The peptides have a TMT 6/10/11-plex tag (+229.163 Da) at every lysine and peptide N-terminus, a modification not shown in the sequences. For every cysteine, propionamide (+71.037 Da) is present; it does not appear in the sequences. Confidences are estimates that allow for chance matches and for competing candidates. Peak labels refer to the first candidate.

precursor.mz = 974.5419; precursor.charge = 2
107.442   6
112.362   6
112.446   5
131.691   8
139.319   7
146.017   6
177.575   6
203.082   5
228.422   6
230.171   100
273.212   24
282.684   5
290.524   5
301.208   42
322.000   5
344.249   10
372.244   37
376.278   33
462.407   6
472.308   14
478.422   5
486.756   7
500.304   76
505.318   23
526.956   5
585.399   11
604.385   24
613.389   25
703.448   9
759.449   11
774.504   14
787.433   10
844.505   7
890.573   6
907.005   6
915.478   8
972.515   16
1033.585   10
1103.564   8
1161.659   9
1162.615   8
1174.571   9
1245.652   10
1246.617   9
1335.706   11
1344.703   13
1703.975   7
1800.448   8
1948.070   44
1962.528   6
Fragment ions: 376.278 y1, 505.318 y2, 604.385 y3, 703.448 y4, 774.504 y5, 1033.585 y8, 1161.659 y10, 1335.706 y11, 301.208 b1, 372.244 b2, 500.304 b3, 613.389 b4, 787.433 b5, 915.478 b7, 972.515 b8, 1103.564 b9, 1174.571 b10, 1245.652 b11, 1344.703 b12, 273.212 a1, 344.249 a2, 472.308 a3, 1948.070 prec, 230.171 tag ion
Proposed peptide: AAQLCGAGMAAVVEK - 99%
Modifications: only the fixed ones | Elemental formula: C78[13C]8H148N20[15N]2O24S2 | Theoretical neutral mass: 1947.0687 Da | Mass error: +0.3 ppm | Bonds covered: 13 of 14 | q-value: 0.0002 | Protein: Hexokinase-1 (Hk1, P17710) | Taxon: Mus musculus

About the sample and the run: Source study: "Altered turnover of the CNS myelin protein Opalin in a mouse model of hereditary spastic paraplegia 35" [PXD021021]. Species sampled: Mus musculus. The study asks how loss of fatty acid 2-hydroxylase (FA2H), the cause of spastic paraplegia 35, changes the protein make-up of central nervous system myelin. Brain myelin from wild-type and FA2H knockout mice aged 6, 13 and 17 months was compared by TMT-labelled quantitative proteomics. Recorded for this sample: material: brain myelin; mixed conditions: wild type and FA2H knockout at 6, 13 and 17 months. Enzyme: trypsin. Instrument: LTQ Orbitrap Velos. Fragments with a clear isotope pattern were recalculated as singly charged ions.